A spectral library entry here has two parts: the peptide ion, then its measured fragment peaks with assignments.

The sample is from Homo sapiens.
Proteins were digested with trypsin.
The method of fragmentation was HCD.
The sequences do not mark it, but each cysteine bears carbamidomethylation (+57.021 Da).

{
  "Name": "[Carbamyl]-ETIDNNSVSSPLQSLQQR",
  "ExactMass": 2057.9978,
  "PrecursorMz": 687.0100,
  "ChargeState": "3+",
  "mz": [120.081, 129.102, 136.076, 145.061, 147.113, 173.055, 175.119, 183.149, 187.144, 199.180, 201.123, 211.144, 215.139, 227.090, 227.175, 242.149, 243.133, 245.076, 256.092, 274.102, 303.177, 339.202, 341.181, 369.177, 431.086, 431.237, 485.275, 544.319, 629.817, 631.353, 654.338, 742.381, 759.411, 789.371, 799.326, 872.489, 969.547, 1056.585, 1143.611, 1146.531],
  "rel": [47, 49, 42, 28, 39, 67, 57, 52, 25, 49, 35, 27, 30, 21, 24, 19, 25, 18, 37, 42, 20, 30, 19, 21, 12, 23, 38, 24, 29, 92, 25, 21, 79, 53, 19, 22, 100, 37, 95, 34],
  "label": ["", "", "", "a1", "", "b1", "y1", "int(PL-CO)", "int(TI-CO)", "", "int(SL)", "int(PL)", "int(TI)", "", "", "int(LQ)", "", "", "b2-H2O", "b2", "y2", "int(PLQ)", "", "b3-H2O", "", "y3", "y8^2", "y4", "", "y5", "", "y6-NH3", "y6", "", "b7-H2O", "y7", "y8", "y9", "y10", ""]
}
ID confidence: high

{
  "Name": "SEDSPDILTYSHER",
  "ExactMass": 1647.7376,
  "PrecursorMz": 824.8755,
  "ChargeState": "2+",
  "mz": [120.081, 175.118, 189.087, 203.066, 212.103, 213.087, 217.081, 227.102, 233.163, 255.145, 283.139, 326.171, 332.109, 356.144, 401.129, 419.140, 441.220, 528.253, 575.278, 613.290, 615.806, 659.319, 659.828, 662.307, 674.295, 691.313, 694.336, 775.389, 792.362, 827.370, 890.422, 903.494, 905.445, 1018.537, 1095.489, 1096.007, 1133.561, 1230.606, 1387.667, 1432.669],
  "rel": [16, 24, 25, 17, 12, 25, 38, 11, 19, 19, 11, 14, 31, 13, 12, 22, 15, 28, 15, 10, 43, 12, 13, 14, 11, 29, 100, 14, 69, 11, 15, 11, 87, 22, 12, 20, 15, 64, 27, 13],
  "label": ["", "y1", "a2", "int(DS)", "", "int(PD)", "b2", "", "", "", "", "int(PDI)", "b3", "", "b4-H2O", "b4", "y3", "y4", "", "", "y10^2", "y11^2", "", "", "y5-NH3", "y5", "", "", "y6", "", "", "", "y7", "y8", "", "", "y9", "y10", "", "y12"]
}
ID confidence: very high

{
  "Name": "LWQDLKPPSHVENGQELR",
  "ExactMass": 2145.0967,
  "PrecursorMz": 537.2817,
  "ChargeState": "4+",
  "mz": [110.072, 129.103, 141.103, 159.092, 170.060, 175.119, 187.087, 242.078, 244.093, 272.176, 277.114, 288.203, 299.062, 300.172, 389.252, 416.038, 424.146, 430.173, 459.184, 502.335, 504.111, 541.270, 543.260, 602.326, 610.317, 610.647, 615.420, 633.316, 672.671, 672.833, 673.335, 678.346, 681.843, 686.457, 716.368, 745.891, 814.518, 845.411, 859.944, 944.481],
  "rel": [6, 34, 21, 18, 6, 13, 9, 8, 17, 15, 7, 20, 30, 15, 21, 12, 7, 7, 6, 53, 7, 7, 6, 7, 15, 21, 52, 13, 8, 6, 16, 15, 100, 45, 17, 8, 10, 26, 12, 11],
  "label": ["immonium H", "", "", "immonium W", "", "y1", "", "", "int(QD)", "a2", "", "y2", "", "b2", "", "", "", "int(WQD)", "", "", "", "y9^2", "b4", "y5", "", "", "", "y11^2", "", "y12-H2O^2", "y12-NH3^2", "y17^3", "y12^2", "", "y6", "y13^2", "", "y7", "y15^2", "y8"]
}
ID confidence: very high

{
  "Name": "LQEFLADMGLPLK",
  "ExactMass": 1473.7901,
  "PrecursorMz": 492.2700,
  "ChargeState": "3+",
  "mz": [104.053, 110.071, 120.081, 129.102, 131.117, 133.086, 141.066, 147.112, 171.077, 183.149, 187.070, 211.144, 219.079, 242.149, 249.124, 260.196, 339.240, 357.248, 371.191, 390.199, 470.332, 498.509, 518.258, 527.353, 574.746, 631.336, 658.387, 773.417, 932.757, 1017.019],
  "rel": [45, 6, 58, 11, 8, 10, 8, 31, 7, 27, 10, 23, 21, 31, 9, 8, 11, 100, 30, 10, 8, 7, 12, 79, 7, 8, 32, 25, 8, 8],
  "label": ["immonium M", "", "immonium F", "y1-H2O", "", "", "", "y1", "", "int(LP-CO)", "int(AD)", "int(LP)", "", "b2", "", "y2", "y3-H2O", "y3", "b3", "int(EFL)", "y4", "", "b4", "y5", "", "b5", "y6", "y7", "", ""]
}
ID confidence: very high

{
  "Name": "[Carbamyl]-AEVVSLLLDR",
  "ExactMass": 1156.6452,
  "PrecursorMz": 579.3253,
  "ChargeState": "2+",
  "mz": [120.081, 129.102, 143.081, 147.112, 157.097, 163.086, 171.148, 175.118, 190.053, 201.086, 201.123, 229.118, 244.092, 245.073, 256.165, 271.059, 272.124, 273.120, 290.145, 315.165, 343.160, 358.162, 386.202, 401.164, 403.229, 442.223, 472.322, 511.249, 516.313, 532.310, 629.396, 645.389, 716.428, 739.327, 750.402, 789.443, 815.496, 902.527, 914.563, 1002.540],
  "rel": [18, 17, 9, 6, 7, 6, 6, 36, 19, 13, 11, 9, 78, 8, 9, 7, 8, 6, 11, 16, 47, 6, 8, 7, 15, 7, 6, 8, 22, 8, 19, 13, 100, 10, 7, 19, 80, 10, 20, 10],
  "label": ["", "", "", "", "", "", "", "y1", "", "", "int(SL)", "int(EV)", "b2", "", "", "", "", "y2-NH3", "y2", "a3", "b3", "", "y3-NH3", "", "y3", "", "", "b5-H2O", "y4", "", "y5", "", "y6", "", "", "", "y7", "", "y8", ""]
}
ID confidence: very high

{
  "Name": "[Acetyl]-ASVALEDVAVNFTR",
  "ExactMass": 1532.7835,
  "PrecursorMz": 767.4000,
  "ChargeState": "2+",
  "mz": [120.081, 129.102, 136.076, 147.113, 157.097, 158.056, 175.119, 187.108, 197.128, 201.087, 201.123, 215.139, 226.118, 229.117, 242.149, 245.075, 254.150, 263.139, 271.139, 282.144, 288.202, 300.154, 371.191, 372.705, 484.275, 537.281, 636.342, 647.348, 707.384, 744.405, 805.437, 806.450, 875.467, 921.479, 1050.518, 1076.571, 1163.607, 1190.626, 1234.640, 1261.661],
  "rel": [88, 39, 36, 24, 27, 59, 47, 22, 18, 30, 40, 29, 19, 22, 16, 27, 16, 21, 60, 51, 17, 100, 89, 16, 33, 36, 32, 24, 42, 69, 17, 44, 26, 51, 74, 17, 56, 23, 39, 21],
  "label": ["immonium F", "", "", "", "", "", "y1", "int(SV)", "", "b2", "", "", "", "", "", "int(ED)", "", "", "", "b3-H2O", "", "b3", "b4", "", "b5", "y4", "y5", "", "y6", "", "", "y7", "", "y8", "y9", "", "y10", "", "y11", ""]
}
ID confidence: high